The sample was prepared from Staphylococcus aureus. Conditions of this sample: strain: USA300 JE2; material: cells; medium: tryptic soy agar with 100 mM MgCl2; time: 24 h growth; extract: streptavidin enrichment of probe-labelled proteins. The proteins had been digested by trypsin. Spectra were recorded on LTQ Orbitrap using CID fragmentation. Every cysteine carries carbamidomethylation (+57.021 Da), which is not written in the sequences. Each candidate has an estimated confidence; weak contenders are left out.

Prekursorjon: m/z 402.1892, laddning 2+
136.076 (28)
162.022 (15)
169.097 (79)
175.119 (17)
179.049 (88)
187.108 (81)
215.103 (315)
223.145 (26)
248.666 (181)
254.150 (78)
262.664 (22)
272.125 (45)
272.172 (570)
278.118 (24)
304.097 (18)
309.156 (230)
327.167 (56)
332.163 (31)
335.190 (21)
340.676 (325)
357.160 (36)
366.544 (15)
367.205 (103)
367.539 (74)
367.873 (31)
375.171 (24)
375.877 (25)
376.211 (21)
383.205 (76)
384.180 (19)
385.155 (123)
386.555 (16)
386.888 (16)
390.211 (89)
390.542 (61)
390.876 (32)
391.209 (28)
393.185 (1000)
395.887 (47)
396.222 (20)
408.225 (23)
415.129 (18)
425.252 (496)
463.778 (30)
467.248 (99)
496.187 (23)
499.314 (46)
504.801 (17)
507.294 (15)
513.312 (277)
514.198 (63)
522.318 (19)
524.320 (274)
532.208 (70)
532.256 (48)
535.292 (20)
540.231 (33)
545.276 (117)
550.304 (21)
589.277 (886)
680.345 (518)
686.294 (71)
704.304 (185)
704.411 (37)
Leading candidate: VDGMEPR
Estimated probability: 98%
Alternative assignments: none
Mods: none | Error: -0.6 ppm | Bond coverage: 5 of 6 | Order taken from the database: M4-E5
Assignments:
136.076 (28) (n/a)
162.022 (15) (n/a)
169.097 (79) (n/a)
175.119 (17) (y1)
179.049 (88) (n/a)
187.108 (81) (a2)
215.103 (315) (b2)
223.145 (26) (n/a)
248.666 (181) (n/a)
254.150 (78) (n/a)
262.664 (22) (n/a)
272.125 (45) (b3)
272.172 (570) (y2)
278.118 (24) (n/a)
304.097 (18) (internal DGM)
309.156 (230) (n/a)
327.167 (56) (n/a)
332.163 (31) (n/a)
335.190 (21) (n/a)
340.676 (325) (n/a)
357.160 (36) (n/a)
366.544 (15) (n/a)
367.205 (103) (n/a)
367.539 (74) (n/a)
367.873 (31) (n/a)
375.171 (24) (n/a)
375.877 (25) (n/a)
376.211 (21) (n/a)
383.205 (76) (y3-H2O)
384.180 (19) (n/a)
385.155 (123) (b4-H2O)
386.555 (16) (n/a)
386.888 (16) (n/a)
390.211 (89) (n/a)
390.542 (61) (n/a)
390.876 (32) (n/a)
391.209 (28) (n/a)
393.185 (1000) (precursor-H2O^2)
395.887 (47) (n/a)
396.222 (20) (n/a)
408.225 (23) (n/a)
415.129 (18) (n/a)
425.252 (496) (n/a)
463.778 (30) (n/a)
467.248 (99) (n/a)
496.187 (23) (n/a)
499.314 (46) (n/a)
504.801 (17) (n/a)
507.294 (15) (n/a)
513.312 (277) (n/a)
514.198 (63) (b5-H2O)
522.318 (19) (n/a)
524.320 (274) (n/a)
532.208 (70) (b5)
532.256 (48) (y4)
535.292 (20) (n/a)
540.231 (33) (n/a)
545.276 (117) (n/a)
550.304 (21) (n/a)
589.277 (886) (y5)
680.345 (518) (n/a)
686.294 (71) (y6-H2O)
704.304 (185) (y6)
704.411 (37) (n/a)